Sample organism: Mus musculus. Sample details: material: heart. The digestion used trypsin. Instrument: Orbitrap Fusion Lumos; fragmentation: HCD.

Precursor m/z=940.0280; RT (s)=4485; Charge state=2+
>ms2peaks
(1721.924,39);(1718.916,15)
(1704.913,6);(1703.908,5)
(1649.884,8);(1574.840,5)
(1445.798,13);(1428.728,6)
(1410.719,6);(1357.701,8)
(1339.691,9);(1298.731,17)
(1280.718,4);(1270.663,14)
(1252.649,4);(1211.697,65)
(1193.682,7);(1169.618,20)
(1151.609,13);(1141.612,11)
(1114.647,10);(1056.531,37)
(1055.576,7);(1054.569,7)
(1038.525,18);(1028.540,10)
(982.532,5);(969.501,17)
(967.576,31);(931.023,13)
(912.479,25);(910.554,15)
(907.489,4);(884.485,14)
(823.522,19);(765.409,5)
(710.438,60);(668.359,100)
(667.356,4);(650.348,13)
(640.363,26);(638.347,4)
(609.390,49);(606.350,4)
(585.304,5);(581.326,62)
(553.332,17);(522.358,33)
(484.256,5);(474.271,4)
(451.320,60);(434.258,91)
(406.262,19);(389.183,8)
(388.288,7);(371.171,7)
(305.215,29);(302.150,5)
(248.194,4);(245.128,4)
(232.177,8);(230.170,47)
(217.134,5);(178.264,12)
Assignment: (+304.21)-EFSPFGSITSAK(+304.21) (99%)
PTMs: a TMTpro tag on the N-terminus and a TMTpro tag on K12 | Molecular formula: C74[13C]14H137N15[15N]4O25 | Calculated mass: 1878.0384 Da | Precursor mass error: +1.6 ppm | Explained intensity: 82% | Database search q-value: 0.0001 | Observed mass: 1878.041 Da | Residues the ladder does not order: none
Peak annotations: internal PF-CO (217.134) | internal PF (245.128) | internal PFG (302.150) | tag ion (305.215) | internal SPFG (389.183) | a1+ (406.262) | b1+ (434.258) | y1+ (451.320) | y2+ (522.358) | a2+ (553.332) | b2+ (581.326) | y9++ (606.350) | y3+ (609.390) | a3+ (640.363) | b3-H2O+ (650.348) | b3+ (668.359) | y4+ (710.438) | b4+ (765.409) | y5+ (823.522) | a5+ (884.485) | y6+ (910.554) | b5+ (912.479) | p-H2O++ (931.023) | y7+ (967.576) | b6+ (969.501) | a7+ (1028.540) | b7-H2O+ (1038.525) | b7+ (1056.531) | y8+ (1114.647) | b8-H2O+ (1151.609) | b8+ (1169.618) | y9-H2O+ (1193.682) | y9+ (1211.697) | b9-H2O+ (1252.649) | b9+ (1270.663) | y10-H2O+ (1280.718) | y10+ (1298.731) | b10-H2O+ (1339.691) | b10+ (1357.701) | b11-H2O+ (1410.719) | b11+ (1428.728) | y11+ (1445.798)